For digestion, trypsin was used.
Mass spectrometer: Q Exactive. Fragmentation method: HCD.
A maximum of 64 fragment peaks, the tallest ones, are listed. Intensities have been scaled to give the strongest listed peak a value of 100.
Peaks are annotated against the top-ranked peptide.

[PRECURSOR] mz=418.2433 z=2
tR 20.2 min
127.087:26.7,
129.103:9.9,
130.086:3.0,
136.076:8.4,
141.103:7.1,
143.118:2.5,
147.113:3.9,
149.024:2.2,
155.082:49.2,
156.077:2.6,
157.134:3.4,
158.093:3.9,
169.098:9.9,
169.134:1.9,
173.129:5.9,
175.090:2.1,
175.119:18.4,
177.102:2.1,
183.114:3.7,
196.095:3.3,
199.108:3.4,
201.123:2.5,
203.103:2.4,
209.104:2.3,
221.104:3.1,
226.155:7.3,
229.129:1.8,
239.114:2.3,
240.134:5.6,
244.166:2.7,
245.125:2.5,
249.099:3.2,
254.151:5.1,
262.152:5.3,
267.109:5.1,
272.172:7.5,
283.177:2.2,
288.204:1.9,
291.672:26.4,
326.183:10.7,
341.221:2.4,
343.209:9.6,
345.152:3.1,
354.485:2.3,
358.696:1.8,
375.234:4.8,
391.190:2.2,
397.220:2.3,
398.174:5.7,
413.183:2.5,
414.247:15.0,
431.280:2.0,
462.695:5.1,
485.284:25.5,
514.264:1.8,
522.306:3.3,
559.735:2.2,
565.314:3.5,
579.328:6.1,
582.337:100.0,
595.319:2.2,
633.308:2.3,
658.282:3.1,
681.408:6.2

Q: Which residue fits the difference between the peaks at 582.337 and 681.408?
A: For a gap of 99.071, the match is valine (V), with residue mass 99.068.

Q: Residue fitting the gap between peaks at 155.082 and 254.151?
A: Observed 99.069, residue mass 99.068, matched to valine (V).

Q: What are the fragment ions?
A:
- 582.337: y6
- 155.082: b2
- 127.087: a2
- 291.672: y6++
- 485.284: y5
- 175.119: y1
- 414.247: y4
- 326.183: y3-NH3
- 169.098: int. PA
- 343.209: y3
- 226.155: a3
- 141.103: int. PA-CO
- 681.408: y7
- 240.134: int. PAA
- 254.151: b3
- 158.093: y1-NH3
- 565.314: y6-NH3
- 397.220: y4-NH3
- 229.129: y2-NH3

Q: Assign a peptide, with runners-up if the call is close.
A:
1. GPVPAAPAR | very high, 99%

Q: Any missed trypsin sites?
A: None present.